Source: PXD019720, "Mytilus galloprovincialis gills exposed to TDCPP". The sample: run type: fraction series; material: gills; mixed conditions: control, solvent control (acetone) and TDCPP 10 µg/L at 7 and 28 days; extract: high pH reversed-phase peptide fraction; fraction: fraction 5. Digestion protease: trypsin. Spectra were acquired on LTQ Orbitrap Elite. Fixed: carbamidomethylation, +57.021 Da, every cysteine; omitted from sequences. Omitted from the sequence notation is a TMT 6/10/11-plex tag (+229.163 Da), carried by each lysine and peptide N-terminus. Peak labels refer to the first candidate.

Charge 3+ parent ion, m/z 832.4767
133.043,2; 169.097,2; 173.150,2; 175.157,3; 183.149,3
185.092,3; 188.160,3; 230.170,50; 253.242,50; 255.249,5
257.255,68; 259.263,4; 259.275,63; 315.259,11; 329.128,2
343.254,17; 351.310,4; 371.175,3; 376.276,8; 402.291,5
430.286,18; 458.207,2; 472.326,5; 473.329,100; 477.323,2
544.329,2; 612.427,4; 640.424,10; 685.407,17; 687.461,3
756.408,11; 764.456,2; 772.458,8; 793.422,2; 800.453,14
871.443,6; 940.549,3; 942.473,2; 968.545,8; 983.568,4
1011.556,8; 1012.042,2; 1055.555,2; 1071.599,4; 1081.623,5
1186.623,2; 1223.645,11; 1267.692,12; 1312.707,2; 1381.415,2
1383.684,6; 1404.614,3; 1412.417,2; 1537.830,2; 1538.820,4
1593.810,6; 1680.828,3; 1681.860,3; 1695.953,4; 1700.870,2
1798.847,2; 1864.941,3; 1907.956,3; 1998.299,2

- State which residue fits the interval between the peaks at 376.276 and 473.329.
  Difference 97.053, in line with proline (P) (residue mass 97.053).

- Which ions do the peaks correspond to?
  376.276 [y1+], 473.329 [y2+], 685.407 [y4+], 1695.953 [y12+], 343.254 [b1+], 430.286 [b2+], 640.424 [b4+], 800.453 [b5+], 968.545 [b7+], 1081.623 [b8+], 1267.692 [b10+], 1012.042 [b15++], 315.259 [a1+], 402.291 [a2+], 612.427 [a4+], 772.458 [a5+], 940.549 [a7+], 329.128 [internal-CPA], 371.175 [internal-PIC], 458.207 [internal-SPIC], 544.329 [internal-ADK], 133.043 [imm(C(cam))], 230.170 [intact tag]

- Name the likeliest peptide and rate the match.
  {"LSPICPALADKGEPDPK": "99%"}